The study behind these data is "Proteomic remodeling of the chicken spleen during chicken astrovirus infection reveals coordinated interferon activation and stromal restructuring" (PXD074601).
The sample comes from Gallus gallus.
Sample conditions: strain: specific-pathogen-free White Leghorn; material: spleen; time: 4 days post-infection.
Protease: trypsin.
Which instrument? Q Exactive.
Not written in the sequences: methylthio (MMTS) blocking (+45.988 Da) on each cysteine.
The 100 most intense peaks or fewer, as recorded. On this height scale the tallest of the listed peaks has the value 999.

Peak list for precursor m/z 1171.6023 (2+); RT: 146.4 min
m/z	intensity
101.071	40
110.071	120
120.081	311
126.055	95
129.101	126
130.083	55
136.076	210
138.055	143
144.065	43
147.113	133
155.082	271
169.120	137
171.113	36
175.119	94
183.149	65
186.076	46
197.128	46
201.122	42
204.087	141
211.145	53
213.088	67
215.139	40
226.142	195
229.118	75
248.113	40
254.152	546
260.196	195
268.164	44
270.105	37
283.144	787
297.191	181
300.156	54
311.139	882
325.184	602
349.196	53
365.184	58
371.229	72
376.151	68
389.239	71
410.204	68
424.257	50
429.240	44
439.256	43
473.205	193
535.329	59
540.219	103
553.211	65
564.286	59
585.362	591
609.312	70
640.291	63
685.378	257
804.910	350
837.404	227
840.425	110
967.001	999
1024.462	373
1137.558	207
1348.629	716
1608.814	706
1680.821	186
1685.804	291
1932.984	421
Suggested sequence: FYVPGVAPINFHWNDPVEIK (confident, 99%)
Modified residues: none; Calculated mass: 2341.1895 Da; Mass error: +0.2 ppm; Cleavages seen: 10 of 19; Protein match: Transmembrane 9 superfamily member (TM9SF4, F1NVX7); Residues the ladder does not order: F1-Y2, P4-G5, P8-F11, H12-D15, P16-V17
Interpreted peaks: y1 at 147.113; y2 at 260.196; y3 at 389.239; y5 at 585.362; y9 at 1137.558; y13 at 1608.814; y13²⁺ at 804.910; y14²⁺ at 840.425; y17 at 1932.984; y17²⁺ at 967.001; b2 at 311.139; b3 at 410.204; b5 at 564.286; y1-H2O at 129.101; y3-H2O at 371.229; a2 at 283.144; int(PG) at 155.082; int(VA) at 171.113; int(PI-CO) at 183.149; int(VP) at 197.128; int(VE-CO) at 201.122; int(PI) at 211.145; int(DP) at 213.088; int(VE) at 229.118; int(VAP) at 268.164; int(PIN) at 325.184; int(PVEI) at 439.256; int(HWND) at 553.211; int(PINFH) at 609.312; imm(H) at 110.071; imm(F) at 120.081; imm(Y) at 136.076